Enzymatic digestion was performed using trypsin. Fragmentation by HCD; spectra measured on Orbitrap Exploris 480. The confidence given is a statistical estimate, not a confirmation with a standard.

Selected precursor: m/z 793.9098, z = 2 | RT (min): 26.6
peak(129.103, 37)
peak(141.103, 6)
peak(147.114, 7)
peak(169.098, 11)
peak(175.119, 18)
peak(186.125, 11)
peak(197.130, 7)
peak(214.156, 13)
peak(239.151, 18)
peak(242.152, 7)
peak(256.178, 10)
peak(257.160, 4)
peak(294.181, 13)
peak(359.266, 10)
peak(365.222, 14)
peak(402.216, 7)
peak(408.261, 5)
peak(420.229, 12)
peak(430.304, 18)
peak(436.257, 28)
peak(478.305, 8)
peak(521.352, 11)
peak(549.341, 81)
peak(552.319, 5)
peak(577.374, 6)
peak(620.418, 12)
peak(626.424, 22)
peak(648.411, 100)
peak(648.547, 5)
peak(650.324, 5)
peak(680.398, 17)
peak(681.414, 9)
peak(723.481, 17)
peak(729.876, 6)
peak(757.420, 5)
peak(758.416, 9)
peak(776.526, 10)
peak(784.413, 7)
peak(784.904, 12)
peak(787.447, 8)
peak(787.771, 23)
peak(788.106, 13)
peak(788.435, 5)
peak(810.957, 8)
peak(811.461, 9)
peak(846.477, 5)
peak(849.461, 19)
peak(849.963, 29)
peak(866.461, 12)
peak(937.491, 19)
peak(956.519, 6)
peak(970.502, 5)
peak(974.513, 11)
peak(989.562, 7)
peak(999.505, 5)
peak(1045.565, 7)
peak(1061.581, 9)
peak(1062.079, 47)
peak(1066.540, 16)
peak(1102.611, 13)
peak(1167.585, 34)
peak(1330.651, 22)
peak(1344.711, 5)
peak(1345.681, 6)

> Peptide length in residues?
Residues: 13.

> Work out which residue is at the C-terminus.
Arginine (R)

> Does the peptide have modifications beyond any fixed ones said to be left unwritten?
No, there is none to report.

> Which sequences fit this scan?
AGKYTEAWQTIYR
Estimated confidence: very strong
Other candidates: none in contention

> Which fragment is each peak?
[(1167.585, "y9"), (1330.651, "y10"), (937.491, "y7"), (175.119, "y1"), (239.151, "b3-H2O"), (1066.540, "y8"), (420.229, "b4"), (784.904, "parent-H2O 2+"), (866.461, "y6"), (402.216, "b4-H2O"), (729.876, "y11 2+"), (552.319, "y4"), (650.324, "b6"), (257.160, "b3")]

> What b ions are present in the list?
b3, b4 and b6.

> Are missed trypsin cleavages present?
1, located after K3.

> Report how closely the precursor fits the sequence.
Compared with the calculated m/z (793.9017), the error amounts to +10.2 ppm.

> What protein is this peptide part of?
NADPH-dependent glutamate synthase beta chain (SAMN02745219_00786, A0A1M6CWT1, Desulfofundulus thermosubterraneus), residues 180 to 192.